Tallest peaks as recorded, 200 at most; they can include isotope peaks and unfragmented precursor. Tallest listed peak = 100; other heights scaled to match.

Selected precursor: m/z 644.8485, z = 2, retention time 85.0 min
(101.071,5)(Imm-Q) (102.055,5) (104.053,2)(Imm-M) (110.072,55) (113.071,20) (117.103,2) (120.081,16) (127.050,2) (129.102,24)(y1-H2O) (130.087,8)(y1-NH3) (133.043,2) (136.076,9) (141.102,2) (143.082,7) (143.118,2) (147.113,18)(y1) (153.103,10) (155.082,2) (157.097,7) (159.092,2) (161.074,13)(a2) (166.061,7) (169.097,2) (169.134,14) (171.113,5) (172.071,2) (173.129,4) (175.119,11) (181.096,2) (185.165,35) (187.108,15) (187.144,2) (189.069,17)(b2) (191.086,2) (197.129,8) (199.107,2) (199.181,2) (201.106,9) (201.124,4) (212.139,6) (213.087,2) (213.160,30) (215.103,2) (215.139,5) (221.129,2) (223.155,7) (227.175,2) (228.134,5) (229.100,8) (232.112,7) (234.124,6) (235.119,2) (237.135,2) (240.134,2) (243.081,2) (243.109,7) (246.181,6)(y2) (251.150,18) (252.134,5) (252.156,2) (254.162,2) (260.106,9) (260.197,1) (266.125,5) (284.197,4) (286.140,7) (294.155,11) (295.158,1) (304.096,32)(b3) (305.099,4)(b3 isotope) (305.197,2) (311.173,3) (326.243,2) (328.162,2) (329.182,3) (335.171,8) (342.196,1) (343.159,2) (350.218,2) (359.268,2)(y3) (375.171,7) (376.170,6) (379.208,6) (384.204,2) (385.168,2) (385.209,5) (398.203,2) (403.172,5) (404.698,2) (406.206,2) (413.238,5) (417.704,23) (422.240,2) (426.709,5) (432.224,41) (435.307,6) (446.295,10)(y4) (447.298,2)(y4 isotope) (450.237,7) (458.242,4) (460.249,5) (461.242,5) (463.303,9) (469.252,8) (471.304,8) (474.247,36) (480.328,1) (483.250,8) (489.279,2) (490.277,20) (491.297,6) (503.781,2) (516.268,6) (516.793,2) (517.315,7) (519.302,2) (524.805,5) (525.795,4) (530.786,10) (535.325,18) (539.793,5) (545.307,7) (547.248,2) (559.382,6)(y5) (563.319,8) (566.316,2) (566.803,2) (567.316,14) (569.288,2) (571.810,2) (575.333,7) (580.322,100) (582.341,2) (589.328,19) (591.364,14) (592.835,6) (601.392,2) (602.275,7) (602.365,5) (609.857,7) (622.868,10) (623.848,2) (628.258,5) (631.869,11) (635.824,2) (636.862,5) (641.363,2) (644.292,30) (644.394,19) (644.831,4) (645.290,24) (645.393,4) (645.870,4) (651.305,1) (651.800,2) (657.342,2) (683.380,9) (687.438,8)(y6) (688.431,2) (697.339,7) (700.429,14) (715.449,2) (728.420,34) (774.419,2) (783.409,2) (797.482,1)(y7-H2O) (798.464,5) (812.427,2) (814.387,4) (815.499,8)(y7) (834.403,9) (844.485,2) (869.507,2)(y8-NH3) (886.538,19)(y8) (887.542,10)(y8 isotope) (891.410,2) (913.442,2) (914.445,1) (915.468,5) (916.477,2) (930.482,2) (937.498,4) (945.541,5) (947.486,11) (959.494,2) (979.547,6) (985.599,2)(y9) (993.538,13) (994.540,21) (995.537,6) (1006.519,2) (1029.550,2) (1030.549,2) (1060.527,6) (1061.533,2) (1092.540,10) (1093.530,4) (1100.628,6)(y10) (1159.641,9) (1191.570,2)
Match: GMDVAQQISLVK [0.90]
Elemental formula: C55H97N15O18S; Calculated mass: 1287.6857 Da; Bond coverage: 10 of 11; Order taken from the database: G1-M2

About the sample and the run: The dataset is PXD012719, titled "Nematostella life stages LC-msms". Species of origin: Nematostella vectensis. The protease here was trypsin. Instrument: Q Exactive; fragmentation: HCD.